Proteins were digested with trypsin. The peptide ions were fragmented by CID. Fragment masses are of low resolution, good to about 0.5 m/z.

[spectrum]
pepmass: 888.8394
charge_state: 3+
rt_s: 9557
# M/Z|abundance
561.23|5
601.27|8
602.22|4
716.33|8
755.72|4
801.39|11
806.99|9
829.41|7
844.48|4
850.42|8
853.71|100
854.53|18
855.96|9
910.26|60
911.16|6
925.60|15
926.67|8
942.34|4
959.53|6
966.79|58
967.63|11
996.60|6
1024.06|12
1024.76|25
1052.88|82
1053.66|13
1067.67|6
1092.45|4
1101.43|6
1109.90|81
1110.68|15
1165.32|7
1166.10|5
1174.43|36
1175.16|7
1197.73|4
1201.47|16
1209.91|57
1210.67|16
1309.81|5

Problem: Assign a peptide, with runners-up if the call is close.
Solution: VFAENGDLIPVTVIEAAPNVVLQKK
Match probability: 99%
Could also be: none close

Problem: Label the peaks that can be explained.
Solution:
561.23 b5
716.33 b7-17
755.72 y14^2
806.99 y23^3
829.41 b8-17
844.48 y16-18^2
853.71 y16^2
855.96 y24^3
910.26 y17^2
925.60 y8
926.67 y8 M+1
959.53 b9
966.79 y18^2
996.60 y9
1024.06 y19^2
1052.88 y20^2
1067.67 y10
1109.90 y21^2
1165.32 y22-18^2
1174.43 y22^2
1209.91 y23^2
1309.81 y12

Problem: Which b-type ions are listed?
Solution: b5 and b9.